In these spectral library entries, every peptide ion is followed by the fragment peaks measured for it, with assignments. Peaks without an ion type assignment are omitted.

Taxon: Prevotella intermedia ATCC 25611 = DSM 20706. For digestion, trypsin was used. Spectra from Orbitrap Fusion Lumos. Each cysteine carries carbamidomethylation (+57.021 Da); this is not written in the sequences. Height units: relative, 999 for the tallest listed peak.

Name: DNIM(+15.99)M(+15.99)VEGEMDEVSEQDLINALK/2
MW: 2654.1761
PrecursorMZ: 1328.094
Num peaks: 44
129.102 121 y1-H2O
130.086 91 y1-NH3
147.112 123 y1
219.116 102 M(+15.99)V-CO internal
230.077 516 b2
247.111 135 M(+15.99)V internal
260.196 215 y2
295.078 424 M(+15.99)M(+15.99) internal
325.150 112 b3-H2O
331.233 132 y3
343.161 594 b3
394.146 317 M(+15.99)M(+15.99)V internal
408.162 106 IM(+15.99)M(+15.99) internal
426.196 98 b4-CH4SO
428.250 188 y4-NH3
445.277 651 y4
472.187 99 b4-H2O
473.167 120 b4-NH3
490.197 488 b4
523.188 279 M(+15.99)M(+15.99)VE internal
558.362 432 y5
620.207 162 b5-NH3
637.233 403 b5
671.445 447 y6
672.302 270 b6-CH4SO
708.308 147 a6
736.298 231 b6
786.471 240 y7
801.341 133 b7-CH4SO
914.525 202 y8
987.410 104 b9-CH4SO
1043.572 294 y9
1130.604 999 y10
1229.669 255 y11
1340.700 119 y12-H2O
1358.719 182 y12
1473.736 345 y13
1604.773 370 y14
1733.822 114 y15
1773.823 130 y16-NH3
1790.844 429 y16
1901.886 121 y17-H2O
1902.866 128 y17-NH3
1919.895 261 y17
Match confidence: very high, 99%

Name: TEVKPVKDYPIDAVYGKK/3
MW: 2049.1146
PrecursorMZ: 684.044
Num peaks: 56
129.102 999 y1-H2O
130.086 84 y1-NH3
136.075 274 imm(Y)
147.112 186 y1
169.133 72 PV-CO internal
183.149 159 PI-CO internal
186.123 138 GK internal
197.128 64 PV internal
203.102 513 a2
211.144 61 PI internal
228.170 217 VK internal
231.097 986 b2
275.207 46 y2
325.223 131 VKP internal
326.170 80 PID internal
330.165 233 b3
332.229 132 y3
349.186 84 YGK internal
397.208 110 PIDA internal
440.250 122 b4-H2O
449.255 127 b8²⁺
495.292 248 y4
495.784 546 y9²⁺
530.786 163 b9²⁺
577.315 74 y10²⁺
577.817 84 y10²⁺+i
594.359 134 y5
603.312 265 PVKDY internal
635.854 47 b11²⁺
654.381 46 b6
665.396 285 y6
678.040 43 p-H2O³⁺
678.375 128 p-NH3³⁺
698.876 100 y12²⁺
728.886 79 b13²⁺
748.409 55 y13²⁺
762.412 39 y7-H2O
780.423 705 y7
787.931 59 y14-H2O²⁺
788.432 66 y14-H2O²⁺+i
796.936 571 y14²⁺
797.437 625 y14²⁺+i
852.477 55 y15-NH3²⁺
860.981 193 y15²⁺
861.484 224 y15²⁺+i
879.490 67 b8-H2O
893.507 362 y8
897.502 164 b8
910.518 159 y16²⁺
952.508 39 b17²⁺
990.559 896 y9
1032.569 65 a9
1060.563 233 b9
1153.619 181 y10
1268.648 155 y11
1396.733 49 y12
Match confidence: very high, 99%

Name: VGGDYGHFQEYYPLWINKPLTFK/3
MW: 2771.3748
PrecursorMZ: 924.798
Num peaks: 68
110.071 49 imm(H)
120.081 76 imm(F)
129.102 147 a2
130.086 67 y1-NH3
136.076 999 imm(Y)
147.113 154 y1
157.097 75 b2
159.092 490 imm(W)
183.149 285 PL-CO internal
211.144 213 PL internal
243.145 107 NK internal
261.124 39 YP internal
272.176 117 LW-CO internal
294.181 166 y2
300.170 73 LW internal
312.192 75 PLT internal
329.146 58 b4
395.229 139 y3
397.224 236 PLW internal
421.173 37 QEY internal
424.255 39 y7²⁺
453.282 36 INKP internal
459.260 45 PLTF internal
480.797 44 y8²⁺
510.308 107 PLWI internal
545.733 119 b10²⁺
565.324 59 y9-NH3²⁺
573.838 207 y9²⁺
587.355 96 y5-H2O
605.366 851 y5
624.351 61 PLWIN internal
627.265 116 b11²⁺
658.294 106 a7
678.906 293 y11²⁺
686.288 261 b7
708.795 89 b12²⁺
733.461 213 y6
752.446 153 PLWINK internal
757.322 58 b13²⁺
757.824 66 b13²⁺+i
760.438 57 y12²⁺
805.360 65 a8
829.492 41 y7-H2O
830.483 52 y7-NH3
833.357 202 b8
847.503 542 y7
942.576 36 y8-H2O
943.571 42 y8-H2O+i
960.586 589 y8
961.414 220 b9
1062.464 59 a10
1090.458 617 b10
1129.639 42 y9-NH3
1146.665 668 y9
1225.526 166 a11
1235.513 49 b11-H2O
1253.521 790 b11
1259.749 154 y10
1339.780 69 y11-NH3
1356.802 570 y11
1388.589 117 a12
1389.590 127 a12+i
1398.573 49 b12-H2O
1399.572 72 b12-H2O+i
1416.583 642 b12
1519.863 71 y12
1598.721 38 a14
1626.718 156 b14
Match confidence: very high, 99%